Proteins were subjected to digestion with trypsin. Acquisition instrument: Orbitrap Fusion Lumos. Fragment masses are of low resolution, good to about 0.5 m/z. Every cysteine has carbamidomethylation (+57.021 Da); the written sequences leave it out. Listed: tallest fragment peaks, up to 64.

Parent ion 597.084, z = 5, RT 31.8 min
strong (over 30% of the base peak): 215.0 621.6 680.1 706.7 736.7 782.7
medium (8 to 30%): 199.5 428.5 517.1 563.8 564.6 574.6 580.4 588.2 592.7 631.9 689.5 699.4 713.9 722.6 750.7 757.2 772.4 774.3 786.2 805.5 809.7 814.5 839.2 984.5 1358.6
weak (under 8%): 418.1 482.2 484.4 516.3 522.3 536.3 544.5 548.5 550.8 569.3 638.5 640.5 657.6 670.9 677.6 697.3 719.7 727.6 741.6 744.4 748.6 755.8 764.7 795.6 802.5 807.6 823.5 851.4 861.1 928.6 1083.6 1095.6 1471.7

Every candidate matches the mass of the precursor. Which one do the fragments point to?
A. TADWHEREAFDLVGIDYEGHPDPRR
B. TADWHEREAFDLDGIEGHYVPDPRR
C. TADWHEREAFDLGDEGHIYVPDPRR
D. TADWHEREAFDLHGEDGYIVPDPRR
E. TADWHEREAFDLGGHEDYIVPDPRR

Result: A, TADWHEREAFDLVGIDYEGHPDPRR. How many b and y ions match? 19 for A, 11 for B, 13 for C, 11 for D and 14 for E.

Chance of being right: 0.99
Interpreted peaks: y3 +PRR at 428.5, y3++ at 215.0, y5 +PD at 640.5, y8++ +EGH at 482.2, y9++ +Y at 563.8, y10++ +D at 621.6, y12++ +GI at 706.7, y13++ +V at 755.8, y15+++ +DL at 580.4, b11 at 1358.6, b11++ at 680.1, b12 +L at 1471.7, b12++ at 736.7, b13++ +V at 786.2, b14++ +G at 814.5, b16++ +ID at 928.6, y12-H2O++ at 697.3, b14-H2O++ at 805.5